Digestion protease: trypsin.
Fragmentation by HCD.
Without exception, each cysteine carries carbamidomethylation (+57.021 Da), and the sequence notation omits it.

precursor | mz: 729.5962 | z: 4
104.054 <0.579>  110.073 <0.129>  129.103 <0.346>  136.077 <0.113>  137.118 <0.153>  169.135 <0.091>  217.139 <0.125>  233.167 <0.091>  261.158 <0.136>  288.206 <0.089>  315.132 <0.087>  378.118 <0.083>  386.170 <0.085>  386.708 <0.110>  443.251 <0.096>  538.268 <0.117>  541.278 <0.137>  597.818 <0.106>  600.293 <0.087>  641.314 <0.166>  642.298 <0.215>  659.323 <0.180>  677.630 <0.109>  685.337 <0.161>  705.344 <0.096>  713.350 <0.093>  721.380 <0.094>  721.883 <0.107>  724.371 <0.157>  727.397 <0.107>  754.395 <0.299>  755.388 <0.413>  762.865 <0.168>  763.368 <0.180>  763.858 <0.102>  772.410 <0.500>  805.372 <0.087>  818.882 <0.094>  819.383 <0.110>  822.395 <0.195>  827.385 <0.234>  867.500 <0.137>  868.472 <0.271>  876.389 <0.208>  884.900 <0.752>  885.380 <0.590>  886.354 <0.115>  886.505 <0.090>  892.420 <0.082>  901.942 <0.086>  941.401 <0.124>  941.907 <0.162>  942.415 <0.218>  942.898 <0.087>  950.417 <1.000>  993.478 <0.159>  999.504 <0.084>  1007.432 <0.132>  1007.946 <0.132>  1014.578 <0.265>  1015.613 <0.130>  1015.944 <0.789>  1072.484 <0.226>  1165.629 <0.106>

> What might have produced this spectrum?
QKAEMALLMMDEDEDSKKHFNYNK
Probability correct: 0.99

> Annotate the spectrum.
y(15)(2+) (950.417), y(16)(2+) (1015.944), y(14)(2+) (884.900), imm M (104.054), b(7) (772.410), b(7)-NH3 (755.388), y(1)-H2O (129.103), b(7)-H2O (754.395), b(8)-NH3 (868.472), y(13)(2+) (827.385), y(17)(2+) (1072.484), y(15)-NH3(2+) M+1 (942.415), b(6)-NH3 (642.298), y(14)-NH3(2+) (876.389), y(6) (822.395), y(12)(2+) M+1 (763.368), b(6) (659.323), y(12)(2+) (762.865), b(6)-H2O (641.314), y(15)-NH3(2+) (941.907), y(5) (685.337), y(2) (261.158), y(16)-NH3(2+) (1007.432), imm H (110.073), y(4) (538.268), imm Y (136.077), b(7)(2+) (386.708), y(16)(3+) (677.630), y(9) (1165.629), b(8)(2+) (443.251), y(11)(2+) (705.344), y(6)-NH3 (805.372), b(9)-NH3 (999.504), internal MMD (378.118)

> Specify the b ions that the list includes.
b6, b7 and b8.

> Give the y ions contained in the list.
y2, y4, y5, y6, y9, y11, y12, y13, y14, y15, y16 and y17.